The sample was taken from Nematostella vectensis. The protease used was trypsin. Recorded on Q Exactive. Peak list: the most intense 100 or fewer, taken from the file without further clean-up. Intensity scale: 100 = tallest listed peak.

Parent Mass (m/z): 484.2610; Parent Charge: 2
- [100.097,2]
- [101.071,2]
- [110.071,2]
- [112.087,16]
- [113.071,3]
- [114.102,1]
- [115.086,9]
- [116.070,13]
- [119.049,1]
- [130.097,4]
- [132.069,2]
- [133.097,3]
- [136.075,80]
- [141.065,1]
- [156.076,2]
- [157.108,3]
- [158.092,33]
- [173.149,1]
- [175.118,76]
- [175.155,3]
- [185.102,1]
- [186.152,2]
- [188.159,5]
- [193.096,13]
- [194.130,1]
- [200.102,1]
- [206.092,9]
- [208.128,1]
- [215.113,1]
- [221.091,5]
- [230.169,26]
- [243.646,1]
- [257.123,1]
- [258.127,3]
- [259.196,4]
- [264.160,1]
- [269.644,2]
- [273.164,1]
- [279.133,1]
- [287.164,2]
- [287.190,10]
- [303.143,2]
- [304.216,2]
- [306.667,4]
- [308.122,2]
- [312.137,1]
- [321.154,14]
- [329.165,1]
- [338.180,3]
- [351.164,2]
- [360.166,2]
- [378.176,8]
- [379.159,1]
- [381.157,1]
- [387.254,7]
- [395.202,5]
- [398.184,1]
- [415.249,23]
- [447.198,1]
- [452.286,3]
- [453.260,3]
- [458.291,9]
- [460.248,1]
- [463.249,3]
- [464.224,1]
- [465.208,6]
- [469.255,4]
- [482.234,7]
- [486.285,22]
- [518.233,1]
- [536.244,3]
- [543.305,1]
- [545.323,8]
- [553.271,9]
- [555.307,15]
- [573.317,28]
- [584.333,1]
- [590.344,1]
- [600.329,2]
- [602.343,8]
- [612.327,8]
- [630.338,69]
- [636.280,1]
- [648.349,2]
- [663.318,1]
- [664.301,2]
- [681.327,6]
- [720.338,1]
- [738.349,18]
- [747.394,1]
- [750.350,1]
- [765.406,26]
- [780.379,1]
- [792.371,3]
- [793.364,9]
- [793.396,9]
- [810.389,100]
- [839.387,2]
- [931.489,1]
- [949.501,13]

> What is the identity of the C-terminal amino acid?
Arginine (R).

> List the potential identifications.
* [TMT6plex]-GQASGYR (99%)

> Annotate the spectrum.
175.118 = y1, 338.180 = y2, 395.202 = y3, 482.234 = y4, 553.271 = y5, 681.327 = y6, 287.190 = b1, 415.249 = b2, 486.285 = b3, 573.317 = b4, 630.338 = b5, 793.396 = b6, 157.108 = y1-H2O, 158.092 = y1-NH3, 321.154 = y2-NH3, 378.176 = y3-NH3, 464.224 = y4-H2O, 465.208 = y4-NH3, 536.244 = y5-NH3, 663.318 = y6-H2O, 664.301 = y6-NH3, 469.255 = b3-NH3, 555.307 = b4-H2O, 612.327 = b5-H2O, 259.196 = a1, 387.254 = a2, 458.291 = a3, 545.323 = a4, 602.343 = a5, 765.406 = a6, 193.096 = internal GY-CO, 200.102 = internal QA, 221.091 = internal GY, 308.122 = internal SGY, 379.159 = internal ASGY, 101.071 = imm Q, 112.087 = imm R-NH3, 136.075 = imm Y, 230.169 = cleaved tag

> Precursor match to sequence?
Computed m/z 484.2616, giving -1.2 ppm error.

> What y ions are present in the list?
y1, y2, y3, y4, y5 and y6.

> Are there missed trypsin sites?
Missed cleavages: none.

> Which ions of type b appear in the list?
b1, b2, b3, b4, b5 and b6.